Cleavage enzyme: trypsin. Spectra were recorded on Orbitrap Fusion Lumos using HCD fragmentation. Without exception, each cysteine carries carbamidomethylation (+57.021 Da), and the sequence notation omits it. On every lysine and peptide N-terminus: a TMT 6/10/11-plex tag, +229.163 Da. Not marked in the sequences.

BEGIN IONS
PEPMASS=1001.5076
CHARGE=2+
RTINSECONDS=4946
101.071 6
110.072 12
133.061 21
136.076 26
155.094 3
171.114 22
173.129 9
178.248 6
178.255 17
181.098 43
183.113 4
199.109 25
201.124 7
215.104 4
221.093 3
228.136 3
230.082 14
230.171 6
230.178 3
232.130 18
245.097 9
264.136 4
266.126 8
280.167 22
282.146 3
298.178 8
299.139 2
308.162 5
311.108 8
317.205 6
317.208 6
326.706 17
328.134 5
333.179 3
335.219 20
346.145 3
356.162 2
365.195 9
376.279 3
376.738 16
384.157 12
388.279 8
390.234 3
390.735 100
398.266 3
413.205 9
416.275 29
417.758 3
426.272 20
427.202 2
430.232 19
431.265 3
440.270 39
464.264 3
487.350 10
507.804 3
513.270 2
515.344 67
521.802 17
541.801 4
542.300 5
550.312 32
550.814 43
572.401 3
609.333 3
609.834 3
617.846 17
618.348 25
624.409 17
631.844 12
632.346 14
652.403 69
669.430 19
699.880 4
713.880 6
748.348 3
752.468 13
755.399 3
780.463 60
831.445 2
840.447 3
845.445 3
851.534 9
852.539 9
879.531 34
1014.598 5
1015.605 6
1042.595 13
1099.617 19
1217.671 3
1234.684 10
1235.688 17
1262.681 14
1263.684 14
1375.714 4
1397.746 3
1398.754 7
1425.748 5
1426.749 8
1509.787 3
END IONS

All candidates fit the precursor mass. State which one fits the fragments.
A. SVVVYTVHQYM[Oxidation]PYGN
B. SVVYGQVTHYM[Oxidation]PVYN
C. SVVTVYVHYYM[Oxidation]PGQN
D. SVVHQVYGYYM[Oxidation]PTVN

Select D (SVVHQVYGYYM[Oxidation]PTVN).

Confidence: firm
Peak labels: 652.40 b4 | 515.34 b3 | 780.46 b5 | 550.81 b8^2 iso1 | 879.53 b6 | 550.31 b8^2 | 416.28 b2 | 136.08 immonium Y | 280.17 internal PTV-H2O | 133.06 y1 | 430.23 y4 | 1099.62 b8 | 232.13 y2 | 521.80 b7^2 | 624.41 a4 | 632.35 b9^2 iso1 | 1263.68 b9 iso1 | 1262.68 b9 | 752.47 a5 | 1042.60 b7 | 110.07 immonium H | 384.16 internal YGY | 631.84 b9^2 | 487.35 a3 | 1234.68 a9 | 852.54 a6 iso1 | 365.20 internal VHQ | 413.21 y4-NH3 | 851.53 a6 | 298.18 internal PTV | 388.28 a2 | 1426.75 b10 iso1 | 101.07 immonium Q | 1015.61 a7 iso1 | 230.17 cleaved tag | 317.21 b1 | 328.13 internal M[Oxidation]PT-H2O | 1425.75 b10 | 1014.60 a7 | 542.30 b8-NH3^2 iso1 | 215.10 y2-NH3 | 541.80 b8-NH3^2 | 1397.75 a10 | 346.15 internal M[Oxidation]PT | 464.26 internal VVHQ | 333.18 y3 | 398.27 b2-H2O | 513.27 y5-CH4SO